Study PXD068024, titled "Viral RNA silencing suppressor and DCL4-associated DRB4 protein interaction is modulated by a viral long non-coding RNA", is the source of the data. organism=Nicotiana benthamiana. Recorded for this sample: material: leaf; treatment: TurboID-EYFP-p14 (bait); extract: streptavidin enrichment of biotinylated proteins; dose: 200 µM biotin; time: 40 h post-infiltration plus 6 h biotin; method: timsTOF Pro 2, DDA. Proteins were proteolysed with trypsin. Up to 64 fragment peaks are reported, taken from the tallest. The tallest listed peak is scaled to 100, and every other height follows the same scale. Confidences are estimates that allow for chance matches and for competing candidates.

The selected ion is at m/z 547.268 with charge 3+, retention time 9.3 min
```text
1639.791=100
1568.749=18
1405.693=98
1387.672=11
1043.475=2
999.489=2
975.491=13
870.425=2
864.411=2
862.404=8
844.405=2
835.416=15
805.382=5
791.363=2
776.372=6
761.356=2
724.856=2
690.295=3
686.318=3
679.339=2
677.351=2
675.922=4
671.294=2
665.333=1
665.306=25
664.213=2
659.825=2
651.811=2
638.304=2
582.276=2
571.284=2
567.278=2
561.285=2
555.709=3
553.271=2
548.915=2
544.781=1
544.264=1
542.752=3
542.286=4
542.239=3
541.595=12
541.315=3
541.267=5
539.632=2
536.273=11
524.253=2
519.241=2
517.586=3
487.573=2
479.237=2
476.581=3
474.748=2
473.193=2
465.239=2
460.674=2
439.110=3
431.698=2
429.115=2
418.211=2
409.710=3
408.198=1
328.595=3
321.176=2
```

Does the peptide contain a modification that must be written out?
No.

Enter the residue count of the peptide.
Its length is 15 residues.

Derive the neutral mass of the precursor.
Result 1638.782 Da; calc: (m/z − 1.00728) × 3.

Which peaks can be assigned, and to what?
- 1639.791: p
- 1405.693: y13
- 665.306: y6
- 1568.749: y14
- 835.416: y8
- 975.491: b9
- 541.595: p-NH3^3
- 536.273: y5
- 1387.672: y13-H2O
- 862.404: b8
- 776.372: y14-NH3^2
- 541.267: p-H2O^3
- 805.382: b7
- 431.698: b8^2
- 418.211: y8^2
- 659.825: y12^2
- 479.237: b9-H2O^2
- 651.811: b12-NH3^2
- 844.405: b8-H2O
- 524.253: y10-H2O^2
- 321.176: y3
- 761.356: y7-NH3
- 519.241: y5-NH3
- 544.264: b10-NH3^2

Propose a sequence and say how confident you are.
- AYSRPTEGLEQSSSK, probability 0.99

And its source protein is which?
Uncharacterized protein LOC104213436 (LOC104213436, A0A1U7V4B5, Nicotiana sylvestris), residues 475 to 489; number of other genes with the same peptide: 2.